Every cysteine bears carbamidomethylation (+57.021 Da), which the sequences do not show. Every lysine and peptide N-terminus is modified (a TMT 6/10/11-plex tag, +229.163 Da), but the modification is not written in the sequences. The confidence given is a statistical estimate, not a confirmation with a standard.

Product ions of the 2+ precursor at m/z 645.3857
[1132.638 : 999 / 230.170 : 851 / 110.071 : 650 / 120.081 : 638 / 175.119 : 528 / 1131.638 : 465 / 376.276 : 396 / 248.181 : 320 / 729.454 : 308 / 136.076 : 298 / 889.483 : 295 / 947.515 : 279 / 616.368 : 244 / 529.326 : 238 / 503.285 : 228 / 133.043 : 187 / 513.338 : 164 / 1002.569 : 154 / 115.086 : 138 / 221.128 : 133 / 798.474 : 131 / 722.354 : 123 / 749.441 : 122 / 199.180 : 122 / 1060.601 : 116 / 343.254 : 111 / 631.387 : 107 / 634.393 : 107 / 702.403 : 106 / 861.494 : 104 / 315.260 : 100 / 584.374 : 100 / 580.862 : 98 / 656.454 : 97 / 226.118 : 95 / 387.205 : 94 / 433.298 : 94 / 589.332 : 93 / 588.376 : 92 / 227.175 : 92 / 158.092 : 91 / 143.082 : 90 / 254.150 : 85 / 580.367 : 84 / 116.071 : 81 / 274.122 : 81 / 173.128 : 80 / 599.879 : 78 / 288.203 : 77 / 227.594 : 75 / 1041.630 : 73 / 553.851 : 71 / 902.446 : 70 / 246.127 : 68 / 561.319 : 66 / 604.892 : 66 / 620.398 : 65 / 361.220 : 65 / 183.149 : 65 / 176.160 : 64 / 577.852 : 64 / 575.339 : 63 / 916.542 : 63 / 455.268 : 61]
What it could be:
#1 LCLLCLLR | very high
Modified residues: only the fixed ones
Chemical formula: C54[13C]4H105N14[15N]O13S2
Calculated mass: 1288.7562 Da
Intensity explained: 34%
Cleavages seen: 7 of 7
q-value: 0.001
What each peak is: 175.119 -> y1; 288.203 -> y2; 561.319 -> y4; 947.515 -> y7; 343.254 -> b1; 503.285 -> b2; 616.368 -> b3; 729.454 -> b4; 889.483 -> b5; 1002.569 -> b6; 158.092 -> y1-NH3; 315.260 -> a1; 588.376 -> a3; 861.494 -> a5; 387.205 -> internal CLL; 133.043 -> imm(C(cam)); 230.170 -> whole tag

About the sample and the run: Source organism: Mus musculus. Sample details: strain: C57BL/6N; sex: male and female mixed in TMT set. The proteins had been digested by trypsin. The instrument in this experiment was Orbitrap Exploris 240; ions were fragmented by HCD.